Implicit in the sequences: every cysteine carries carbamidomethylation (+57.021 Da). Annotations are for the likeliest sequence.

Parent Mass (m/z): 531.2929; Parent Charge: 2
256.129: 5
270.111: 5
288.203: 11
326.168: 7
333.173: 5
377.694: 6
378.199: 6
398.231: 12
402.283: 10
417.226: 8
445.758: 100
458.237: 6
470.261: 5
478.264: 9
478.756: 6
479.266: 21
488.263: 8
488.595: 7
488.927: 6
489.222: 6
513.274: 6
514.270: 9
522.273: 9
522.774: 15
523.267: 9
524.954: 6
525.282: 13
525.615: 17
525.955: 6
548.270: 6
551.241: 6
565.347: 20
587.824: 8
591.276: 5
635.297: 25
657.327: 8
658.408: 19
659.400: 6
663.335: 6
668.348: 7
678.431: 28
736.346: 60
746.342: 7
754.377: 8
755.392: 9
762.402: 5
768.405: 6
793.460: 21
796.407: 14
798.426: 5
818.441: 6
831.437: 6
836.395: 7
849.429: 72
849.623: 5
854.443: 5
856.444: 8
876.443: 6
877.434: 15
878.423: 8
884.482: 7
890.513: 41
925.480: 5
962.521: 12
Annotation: y3 = 333.173, y5 = 548.270, y6 = 635.297, y7 = 736.346, y8 = 849.429, y9 = 962.521, y8-H2O = 831.437, parent-NH3^2 = 522.774
Sequence: VLITSSQDAK
Match probability: 0.90
Alternatives: VLITGESGTGK (confidence 0.05)
Another sequence also explains some of the peaks.
Mods: none
Chemical formula: C45H80N12O17
Bond coverage: 6 of 9
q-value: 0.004
Organism: Myxococcus xanthus
Observed mass: 1060.571 Da
Order not fixed by the main ion series: S6-Q7, D8-K10
Likely also present: GNPDLYVKR (2+), giving y3 = 402.283, y4 = 565.347, y5 = 678.431, y6 = 793.460, y7 = 890.513

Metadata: Taxon: Myxococcus xanthus. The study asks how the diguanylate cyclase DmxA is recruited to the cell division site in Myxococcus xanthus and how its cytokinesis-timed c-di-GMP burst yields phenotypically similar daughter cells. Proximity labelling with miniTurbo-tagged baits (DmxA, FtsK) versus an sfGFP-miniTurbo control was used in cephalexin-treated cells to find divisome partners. Sample conditions: material: cells; treatment: biotin 100 µM and cephalexin 35 µg/ml; time: 4 h; medium: 1% CTT liquid medium; extract: streptavidin enrichment of biotinylated proteins, on-bead tryptic digest. Proteolysis: trypsin. MS2 spectra: HCD, acquired on Orbitrap Exploris 480.